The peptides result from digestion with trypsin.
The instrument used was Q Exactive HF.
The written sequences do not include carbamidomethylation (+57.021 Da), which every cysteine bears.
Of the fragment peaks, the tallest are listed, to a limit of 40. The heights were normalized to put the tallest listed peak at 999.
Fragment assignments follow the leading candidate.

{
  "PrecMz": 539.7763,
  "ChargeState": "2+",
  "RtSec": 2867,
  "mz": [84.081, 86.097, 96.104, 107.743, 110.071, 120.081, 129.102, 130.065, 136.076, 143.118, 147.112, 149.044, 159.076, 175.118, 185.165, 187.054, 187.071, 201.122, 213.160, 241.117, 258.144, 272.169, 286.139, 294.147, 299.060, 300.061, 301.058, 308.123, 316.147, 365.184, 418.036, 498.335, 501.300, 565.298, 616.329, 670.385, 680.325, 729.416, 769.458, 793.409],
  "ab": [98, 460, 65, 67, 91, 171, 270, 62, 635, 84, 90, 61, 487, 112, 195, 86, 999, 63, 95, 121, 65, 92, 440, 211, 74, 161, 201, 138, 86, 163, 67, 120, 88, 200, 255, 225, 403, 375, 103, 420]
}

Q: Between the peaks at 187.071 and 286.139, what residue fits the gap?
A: They sit 99.068 apart, and that matches valine (V) (residue mass 99.068).

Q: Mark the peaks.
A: y1 at 147.112 | y2 at 294.147 | y3 at 365.184 | y5 at 565.298 | y6 at 680.325 | y7 at 793.409 | b2 at 187.071 | b3 at 286.139 | y1-H2O at 129.102 | y5-CH4SO at 501.300 | y6-CH4SO at 616.329 | y7-CH4SO at 729.416 | a2 at 159.076 | a3 at 258.144 | VL-CO internal at 185.165 | SL internal at 201.122 | VL internal at 213.160 | LDS internal at 316.147 | imm. K-NH3 at 84.081 | imm. L/I at 86.097

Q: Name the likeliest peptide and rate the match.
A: DAVLDSLAM[+15.9949]K (near certain, 99%)

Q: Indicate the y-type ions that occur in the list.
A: y1, y2, y3, y5, y6 and y7.

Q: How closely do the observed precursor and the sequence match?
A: The computed m/z is 539.7761; the error is therefore +0.4 ppm.

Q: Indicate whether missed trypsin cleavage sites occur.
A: Zero missed sites.

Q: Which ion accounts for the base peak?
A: m/z: 187.071 | Ion: b2 | Description: the first 2 residues (DA), charge 1+